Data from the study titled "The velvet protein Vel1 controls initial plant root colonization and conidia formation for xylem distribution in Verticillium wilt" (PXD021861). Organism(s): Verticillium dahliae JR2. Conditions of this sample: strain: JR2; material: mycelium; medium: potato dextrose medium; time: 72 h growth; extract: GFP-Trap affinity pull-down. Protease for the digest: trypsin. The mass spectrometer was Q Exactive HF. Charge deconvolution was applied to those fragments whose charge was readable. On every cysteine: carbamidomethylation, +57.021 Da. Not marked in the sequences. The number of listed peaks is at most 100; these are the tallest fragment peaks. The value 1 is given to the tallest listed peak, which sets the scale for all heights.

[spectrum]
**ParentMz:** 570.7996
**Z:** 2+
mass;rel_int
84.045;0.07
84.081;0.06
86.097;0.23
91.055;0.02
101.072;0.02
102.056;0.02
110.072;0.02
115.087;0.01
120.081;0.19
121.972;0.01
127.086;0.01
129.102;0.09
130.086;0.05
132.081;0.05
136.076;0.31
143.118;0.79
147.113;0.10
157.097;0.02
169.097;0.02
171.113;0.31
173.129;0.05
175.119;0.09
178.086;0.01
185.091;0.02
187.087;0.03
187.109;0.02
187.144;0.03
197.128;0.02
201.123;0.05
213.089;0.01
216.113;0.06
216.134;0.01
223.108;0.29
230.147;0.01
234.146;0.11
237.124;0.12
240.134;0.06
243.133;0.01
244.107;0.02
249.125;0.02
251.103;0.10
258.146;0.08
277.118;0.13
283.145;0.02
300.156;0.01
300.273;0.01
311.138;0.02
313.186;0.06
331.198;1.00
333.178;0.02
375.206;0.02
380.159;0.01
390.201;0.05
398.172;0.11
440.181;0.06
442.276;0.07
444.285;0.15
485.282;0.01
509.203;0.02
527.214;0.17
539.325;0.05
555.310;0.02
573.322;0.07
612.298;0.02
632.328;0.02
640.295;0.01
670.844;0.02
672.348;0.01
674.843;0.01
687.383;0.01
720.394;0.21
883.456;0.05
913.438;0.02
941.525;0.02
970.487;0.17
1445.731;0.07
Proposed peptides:
1. AVSYFEIPSK: confident, 99%
Molecular formula: C54H81N11O16; Calculated monoisotopic mass: 1139.5863 Da; Share of listed intensity explained: 84%; Bonds covered: 8 of 9; Precursor neutral mass: 1139.585 Da; Residues the ladder does not order: A1-V2
Annotated peaks:
y1 147.113
y2 234.146
y3 331.198
y4 444.285
y5 573.322
y6 720.394
y7 883.456
y8 970.487
b2 171.113
b3 258.146
y1-H2O 129.102
y1-NH3 130.086
y2-H2O 216.134
y3-H2O 313.186
y5-H2O 555.310
b3-H2O 240.134
a2 143.118
a3 230.147
internal PS-CO 157.097
internal VS-H2O 169.097
internal PS 185.091
internal VS 187.109
internal SY-CO 223.108
internal EI 243.133
internal FE-CO 249.125
internal SY 251.103
internal FE 277.118
internal YF-CO 283.145
internal YF 311.138
internal SYF-H2O 380.159
internal FEI 390.201
internal SYF 398.172
internal YFE 440.181
internal SYFE 527.214
imm. E-H2O 84.045
imm. K-NH3 84.081
imm. L/I 86.097
imm. E 102.056
imm. F 120.081
imm. Y 136.076